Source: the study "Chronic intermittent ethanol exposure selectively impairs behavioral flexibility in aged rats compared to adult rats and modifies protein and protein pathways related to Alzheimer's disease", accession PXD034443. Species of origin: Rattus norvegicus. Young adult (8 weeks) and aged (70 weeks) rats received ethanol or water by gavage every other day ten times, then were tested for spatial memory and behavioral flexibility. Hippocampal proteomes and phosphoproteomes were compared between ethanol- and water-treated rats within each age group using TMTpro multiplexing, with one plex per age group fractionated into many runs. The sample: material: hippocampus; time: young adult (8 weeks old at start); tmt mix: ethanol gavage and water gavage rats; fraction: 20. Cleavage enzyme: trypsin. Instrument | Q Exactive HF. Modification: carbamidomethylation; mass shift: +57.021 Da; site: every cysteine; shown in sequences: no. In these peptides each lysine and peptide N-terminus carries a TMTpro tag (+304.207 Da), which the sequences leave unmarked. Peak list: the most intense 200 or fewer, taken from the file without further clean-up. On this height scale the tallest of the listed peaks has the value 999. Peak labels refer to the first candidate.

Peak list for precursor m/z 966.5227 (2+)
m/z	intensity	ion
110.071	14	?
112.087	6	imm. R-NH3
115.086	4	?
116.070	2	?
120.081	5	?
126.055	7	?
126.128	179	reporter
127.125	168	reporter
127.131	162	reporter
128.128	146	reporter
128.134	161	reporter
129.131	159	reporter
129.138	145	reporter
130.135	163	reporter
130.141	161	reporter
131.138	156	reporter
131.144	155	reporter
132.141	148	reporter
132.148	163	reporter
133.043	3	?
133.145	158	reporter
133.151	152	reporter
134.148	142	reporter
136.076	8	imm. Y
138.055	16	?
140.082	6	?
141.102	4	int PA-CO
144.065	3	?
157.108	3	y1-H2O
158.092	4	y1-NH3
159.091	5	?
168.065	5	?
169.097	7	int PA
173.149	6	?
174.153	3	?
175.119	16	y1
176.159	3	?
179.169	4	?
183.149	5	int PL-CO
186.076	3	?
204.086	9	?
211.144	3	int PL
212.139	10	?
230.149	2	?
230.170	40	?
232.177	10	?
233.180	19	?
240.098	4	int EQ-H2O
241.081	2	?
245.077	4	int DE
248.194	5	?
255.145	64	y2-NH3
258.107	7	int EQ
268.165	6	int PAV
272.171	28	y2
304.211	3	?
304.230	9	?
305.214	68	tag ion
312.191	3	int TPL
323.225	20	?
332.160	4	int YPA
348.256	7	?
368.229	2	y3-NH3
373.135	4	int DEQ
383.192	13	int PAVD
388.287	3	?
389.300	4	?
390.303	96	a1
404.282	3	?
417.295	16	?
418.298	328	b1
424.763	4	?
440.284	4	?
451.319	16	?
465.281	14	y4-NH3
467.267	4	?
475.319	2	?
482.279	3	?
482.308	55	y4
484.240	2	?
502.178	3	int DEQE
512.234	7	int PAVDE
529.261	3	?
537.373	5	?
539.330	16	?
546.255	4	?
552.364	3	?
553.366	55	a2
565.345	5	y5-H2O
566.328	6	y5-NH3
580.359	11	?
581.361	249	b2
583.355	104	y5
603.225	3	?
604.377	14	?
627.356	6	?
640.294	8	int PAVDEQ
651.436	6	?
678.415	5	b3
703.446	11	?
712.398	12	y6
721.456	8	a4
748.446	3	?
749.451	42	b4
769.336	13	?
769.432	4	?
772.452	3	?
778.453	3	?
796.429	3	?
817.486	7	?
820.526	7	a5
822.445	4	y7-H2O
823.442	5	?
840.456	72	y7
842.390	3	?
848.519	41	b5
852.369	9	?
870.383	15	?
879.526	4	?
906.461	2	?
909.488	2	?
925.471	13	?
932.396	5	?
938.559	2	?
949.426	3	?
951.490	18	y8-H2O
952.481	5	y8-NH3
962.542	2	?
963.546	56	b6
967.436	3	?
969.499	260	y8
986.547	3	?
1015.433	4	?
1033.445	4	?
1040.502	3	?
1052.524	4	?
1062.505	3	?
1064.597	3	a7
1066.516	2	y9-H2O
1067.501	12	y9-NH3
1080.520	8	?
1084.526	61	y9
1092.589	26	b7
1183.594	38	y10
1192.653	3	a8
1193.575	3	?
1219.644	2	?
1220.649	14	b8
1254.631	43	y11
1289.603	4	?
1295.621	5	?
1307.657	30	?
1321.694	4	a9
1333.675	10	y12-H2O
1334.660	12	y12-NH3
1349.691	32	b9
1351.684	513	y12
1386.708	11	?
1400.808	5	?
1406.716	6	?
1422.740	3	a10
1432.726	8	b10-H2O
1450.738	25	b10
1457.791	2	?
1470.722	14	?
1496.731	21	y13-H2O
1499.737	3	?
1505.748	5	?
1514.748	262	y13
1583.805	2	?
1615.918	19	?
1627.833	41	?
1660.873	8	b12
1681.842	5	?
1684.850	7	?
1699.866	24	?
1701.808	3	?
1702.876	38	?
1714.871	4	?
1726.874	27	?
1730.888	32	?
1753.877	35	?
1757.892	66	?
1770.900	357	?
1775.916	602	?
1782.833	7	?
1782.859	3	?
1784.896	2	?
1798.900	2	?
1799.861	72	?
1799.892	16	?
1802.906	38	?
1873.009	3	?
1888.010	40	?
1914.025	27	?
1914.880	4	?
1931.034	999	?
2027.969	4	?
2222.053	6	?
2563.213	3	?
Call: LYPAVDEQETPLPR
Estimated confidence: 0.99
PTMs: only the fixed ones
Chemical formula: C81[13C]7H139N19[15N]2O27
Monoisotopic mass: 1931.0325 Da
Mass error: -0.8 ppm
Intensity explained: 63%
Bonds covered: 12 of 13
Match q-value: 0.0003
Organism: Rattus norvegicus
Residues the ladder does not order: P11-L12